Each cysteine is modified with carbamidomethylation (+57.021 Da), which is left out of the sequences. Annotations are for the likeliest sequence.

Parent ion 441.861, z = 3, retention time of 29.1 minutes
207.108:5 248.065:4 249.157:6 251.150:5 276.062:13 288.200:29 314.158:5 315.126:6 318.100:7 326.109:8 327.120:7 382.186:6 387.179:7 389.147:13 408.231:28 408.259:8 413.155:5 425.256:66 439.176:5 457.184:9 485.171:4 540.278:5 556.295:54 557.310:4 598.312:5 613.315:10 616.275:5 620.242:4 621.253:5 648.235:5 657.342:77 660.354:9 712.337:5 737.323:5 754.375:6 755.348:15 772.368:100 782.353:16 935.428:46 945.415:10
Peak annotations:
772.368: y6
657.342: y5
425.256: y3
556.295: y4
935.428: y7
288.200: y2
408.231: y3-NH3
755.348: y6-NH3
389.147: b3
276.062: b2
382.186: int MHL
248.065: a2
Best hit: CDIYDTMHLR - 99%
Molecular formula: C55H86N16O18S2
Share of listed intensity explained: 71%
Bond coverage: 7 of 9
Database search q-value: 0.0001

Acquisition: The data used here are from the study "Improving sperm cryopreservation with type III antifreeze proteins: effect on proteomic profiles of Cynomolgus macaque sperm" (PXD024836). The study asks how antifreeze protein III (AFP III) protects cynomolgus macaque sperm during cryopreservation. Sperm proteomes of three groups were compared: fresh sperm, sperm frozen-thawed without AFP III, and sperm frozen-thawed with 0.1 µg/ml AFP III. Recorded for this sample: organism: Macaca fascicularis; material: sperm. Digestion: trypsin. Acquisition instrument: timsTOF Pro.